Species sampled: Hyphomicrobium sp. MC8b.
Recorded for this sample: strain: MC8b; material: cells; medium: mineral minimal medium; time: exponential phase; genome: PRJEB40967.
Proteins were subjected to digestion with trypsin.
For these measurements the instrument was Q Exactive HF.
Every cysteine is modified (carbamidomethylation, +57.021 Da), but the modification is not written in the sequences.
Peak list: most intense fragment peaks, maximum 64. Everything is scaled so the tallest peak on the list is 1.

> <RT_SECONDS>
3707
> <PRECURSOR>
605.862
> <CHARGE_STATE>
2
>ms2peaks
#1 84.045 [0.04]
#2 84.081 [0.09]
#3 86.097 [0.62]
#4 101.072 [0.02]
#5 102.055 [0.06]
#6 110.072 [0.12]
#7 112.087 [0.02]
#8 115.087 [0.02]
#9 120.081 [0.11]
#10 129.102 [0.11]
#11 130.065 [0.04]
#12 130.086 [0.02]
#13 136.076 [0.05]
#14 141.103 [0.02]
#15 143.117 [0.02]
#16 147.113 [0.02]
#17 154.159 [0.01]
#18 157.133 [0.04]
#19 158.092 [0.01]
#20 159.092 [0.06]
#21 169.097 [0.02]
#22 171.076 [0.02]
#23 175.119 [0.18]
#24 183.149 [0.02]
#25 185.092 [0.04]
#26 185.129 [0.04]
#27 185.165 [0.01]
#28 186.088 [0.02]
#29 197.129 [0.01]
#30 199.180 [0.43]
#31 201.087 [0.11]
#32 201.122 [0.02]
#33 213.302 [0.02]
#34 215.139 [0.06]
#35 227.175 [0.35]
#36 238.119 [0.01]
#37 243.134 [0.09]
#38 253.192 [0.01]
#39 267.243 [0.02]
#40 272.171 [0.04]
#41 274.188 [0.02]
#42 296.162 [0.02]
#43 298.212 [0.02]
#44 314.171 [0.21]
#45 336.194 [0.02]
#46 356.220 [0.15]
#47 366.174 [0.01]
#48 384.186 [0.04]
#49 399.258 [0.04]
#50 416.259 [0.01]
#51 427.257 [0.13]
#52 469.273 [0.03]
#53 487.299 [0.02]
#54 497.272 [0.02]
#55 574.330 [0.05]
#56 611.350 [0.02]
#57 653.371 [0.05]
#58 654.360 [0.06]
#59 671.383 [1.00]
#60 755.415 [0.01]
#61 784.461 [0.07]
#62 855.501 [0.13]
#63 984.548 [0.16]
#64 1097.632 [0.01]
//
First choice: LLEAIPSAGALR
Posterior probability: 99%
Mods: none | Chemical formula: C54H95N15O16 | Calculated monoisotopic mass: 1209.7081 Da | Explained intensity: 81%
Matched peaks: y1 175.119 | y4 416.259 | y5 487.299 | y6 574.330 | y7 671.383 | y7++ 336.194 | y8 784.461 | y9 855.501 | y10 984.548 | y11 1097.632 | b2 227.175 | b3 356.220 | b4 427.257 | y1-NH3 158.092 | y7-H2O 653.371 | y7-NH3 654.360 | a2 199.180 | a4 399.258 | int. AI-CO 157.133 | int. PS 185.092 | int. AI 185.129 | int. EA 201.087 | int. LE-CO 215.139 | int. LE 243.134 | int. LEA-H2O 296.162 | int. LEA 314.171 | int. PSAGA 384.186 | int. PSAGAL 497.272 | immonium E-H2O 84.045 | immonium L/I 86.097 | immonium E 102.055 | immonium R-NH3 112.087